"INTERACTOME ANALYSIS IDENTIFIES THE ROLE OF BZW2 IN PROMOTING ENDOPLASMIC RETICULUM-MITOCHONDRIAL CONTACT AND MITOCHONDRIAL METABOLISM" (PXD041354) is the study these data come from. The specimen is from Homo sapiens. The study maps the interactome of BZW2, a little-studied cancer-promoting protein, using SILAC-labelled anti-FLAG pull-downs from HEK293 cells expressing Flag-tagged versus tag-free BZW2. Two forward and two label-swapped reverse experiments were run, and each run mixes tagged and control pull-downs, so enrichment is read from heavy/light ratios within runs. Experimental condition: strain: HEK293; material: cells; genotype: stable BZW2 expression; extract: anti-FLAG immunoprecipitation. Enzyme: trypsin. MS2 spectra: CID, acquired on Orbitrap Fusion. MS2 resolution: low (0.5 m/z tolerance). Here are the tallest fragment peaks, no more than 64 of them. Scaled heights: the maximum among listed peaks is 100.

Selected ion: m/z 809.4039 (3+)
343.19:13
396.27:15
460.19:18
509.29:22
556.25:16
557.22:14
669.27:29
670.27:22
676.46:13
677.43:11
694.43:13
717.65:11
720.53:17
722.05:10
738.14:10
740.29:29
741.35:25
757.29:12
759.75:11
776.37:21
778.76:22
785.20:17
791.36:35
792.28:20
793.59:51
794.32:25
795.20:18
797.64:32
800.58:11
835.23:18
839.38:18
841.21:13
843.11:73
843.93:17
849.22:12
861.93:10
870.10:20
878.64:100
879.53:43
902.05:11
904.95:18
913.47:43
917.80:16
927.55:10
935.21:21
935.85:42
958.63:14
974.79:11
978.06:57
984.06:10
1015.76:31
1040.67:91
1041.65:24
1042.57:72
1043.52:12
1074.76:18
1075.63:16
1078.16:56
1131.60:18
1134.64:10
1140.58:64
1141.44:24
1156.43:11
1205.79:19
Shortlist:
1. [+43.0058]-DLAEEGVLEEAEFYNITSLIK | 0.35
Measured neutral mass: 2425.190 Da
Ion assignments: y18(2+) (1042.57) | b20(2+) (1140.58) | y17(2+) (978.06) | y19(2+) (1078.16) | y16(2+) (913.47) | y13(2+) (778.76) | y4 (460.19) | b3 (343.19) | b7 (757.29) | y20(2+) (1134.64) | b17(2+) (984.06)